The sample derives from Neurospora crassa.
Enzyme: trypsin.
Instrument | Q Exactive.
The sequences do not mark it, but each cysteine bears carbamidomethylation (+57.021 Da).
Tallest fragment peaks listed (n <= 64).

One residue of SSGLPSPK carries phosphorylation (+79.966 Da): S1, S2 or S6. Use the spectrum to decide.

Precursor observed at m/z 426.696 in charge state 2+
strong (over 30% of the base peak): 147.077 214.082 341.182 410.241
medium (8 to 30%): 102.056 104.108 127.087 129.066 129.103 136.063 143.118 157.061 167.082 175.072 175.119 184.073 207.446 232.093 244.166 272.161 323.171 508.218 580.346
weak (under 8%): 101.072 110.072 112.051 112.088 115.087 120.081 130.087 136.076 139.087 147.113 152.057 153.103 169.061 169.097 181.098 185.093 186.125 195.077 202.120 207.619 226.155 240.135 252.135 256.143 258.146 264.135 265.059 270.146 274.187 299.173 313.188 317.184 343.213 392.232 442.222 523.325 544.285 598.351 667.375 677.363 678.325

The site turns out to be S6: SSGLPS[Phospho]PK. A fit to b2 at 175.072, b3 at 232.093 and y4 at 508.218 is obtained with S6 and not with S2. Localization to S6 is in line with b2 at 175.072, b3 at 232.093 and y4 at 508.218; localization to S1 is not.

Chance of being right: 99%
Identified fragments: 129.103 = y1-H2O; 130.087 = y1-NH3; 147.077 = a2; 147.113 = y1; 157.061 = b2-H2O; 175.072 = b2; 214.082 = b3-H2O; 226.155 = y2-H2O; 232.093 = b3; 240.135 = int SGL-H2O; 244.166 = y2; 258.146 = int SGL; 265.059 = int PS[Phospho]; 313.188 = y3-H3PO4; 410.241 = y4-H3PO4; 508.218 = y4; 523.325 = y5-H3PO4; 580.346 = y6-H3PO4; 667.375 = y7-H3PO4; 678.325 = y6